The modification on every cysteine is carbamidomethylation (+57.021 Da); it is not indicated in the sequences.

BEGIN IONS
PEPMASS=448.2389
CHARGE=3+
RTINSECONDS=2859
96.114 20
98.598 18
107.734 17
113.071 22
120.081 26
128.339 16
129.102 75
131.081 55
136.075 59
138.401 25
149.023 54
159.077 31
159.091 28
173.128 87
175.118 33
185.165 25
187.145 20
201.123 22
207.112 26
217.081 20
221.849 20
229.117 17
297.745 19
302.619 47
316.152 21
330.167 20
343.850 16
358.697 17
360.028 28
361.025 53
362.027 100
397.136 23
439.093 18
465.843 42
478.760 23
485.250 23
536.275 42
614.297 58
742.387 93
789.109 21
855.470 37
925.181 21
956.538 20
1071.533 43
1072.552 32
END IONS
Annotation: 120.081 imm. F; 131.081 a2+; 136.075 imm. Y; 159.077 b2+; 175.118 y1+; 316.152 internal SID; 330.167 internal IDT; 478.760 y7++; 485.250 y3+; 536.275 y8++; 614.297 y4+; 742.387 y5+; 855.470 y6+; 1071.533 y8+
Sequences that fit:
1) ASIDTLKEFYR | 99%
Modifications: none; Elemental formula: C61H95N15O19; Calculated mass: 1341.6929 Da; Share of listed intensity explained: 37%; Backbone bonds with an ion: 8 of 10; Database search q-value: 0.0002; Protein match: Eukaryotic translation initiation factor 5B (ASPBRDRAFT_193814, A0A1L9UTS9); Position in protein: 1032-1042; Neutral mass: 1341.695 Da; Order not shown by the fragments: A1-S2, F9-Y10

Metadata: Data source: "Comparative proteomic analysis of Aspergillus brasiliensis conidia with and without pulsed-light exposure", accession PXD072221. The biological material was derived from Aspergillus brasiliensis CBS 101740. Experimental condition: strain: CBS 101740; material: conidia; treatment: untreated control; dose: 0 J/cm2. Proteolysis: trypsin. Analysis was carried out on Q Exactive HF.